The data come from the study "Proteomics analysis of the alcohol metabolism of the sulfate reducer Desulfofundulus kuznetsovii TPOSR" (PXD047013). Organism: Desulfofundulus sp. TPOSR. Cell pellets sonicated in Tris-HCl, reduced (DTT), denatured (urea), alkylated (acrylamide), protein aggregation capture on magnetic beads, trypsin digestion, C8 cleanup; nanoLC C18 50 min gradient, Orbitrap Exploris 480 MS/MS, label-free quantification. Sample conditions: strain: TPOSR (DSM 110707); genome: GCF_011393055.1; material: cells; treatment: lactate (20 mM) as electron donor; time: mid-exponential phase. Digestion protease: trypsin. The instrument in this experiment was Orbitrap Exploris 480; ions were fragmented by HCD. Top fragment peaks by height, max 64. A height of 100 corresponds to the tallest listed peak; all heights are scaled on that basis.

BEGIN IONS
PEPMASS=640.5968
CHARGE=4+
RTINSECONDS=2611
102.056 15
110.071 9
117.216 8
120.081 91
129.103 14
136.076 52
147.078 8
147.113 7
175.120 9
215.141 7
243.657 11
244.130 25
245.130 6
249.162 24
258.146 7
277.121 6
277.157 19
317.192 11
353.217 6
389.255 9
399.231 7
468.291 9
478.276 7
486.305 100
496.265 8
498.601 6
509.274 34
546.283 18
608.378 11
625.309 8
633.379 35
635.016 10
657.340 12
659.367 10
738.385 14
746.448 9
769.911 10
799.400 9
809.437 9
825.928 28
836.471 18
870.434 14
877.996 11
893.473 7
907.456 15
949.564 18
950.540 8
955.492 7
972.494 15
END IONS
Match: IYIEDVKREFVEEYIFPTLR
Posterior probability: 90%
Theoretical neutral mass: 2558.3421 Da
Precursor mass error: +6.3 ppm
Measured neutral mass: 2558.358 Da
Stretches of unproven order: I1-Y2, I3-E13, T18-L19
Peak annotations:
y_1	175.120
y_3	389.255
y_4	486.305
y_4++	243.657
y_5	633.379
y_5++	317.192
b_2	277.157
b_13++	825.928
b_14++	907.456
b_15-NH3++	955.492
a_2	249.162
int(TL)	215.141
int(FP)	245.130
int(EF)	277.121
immonium E	102.056
immonium F	120.081
immonium Y	136.076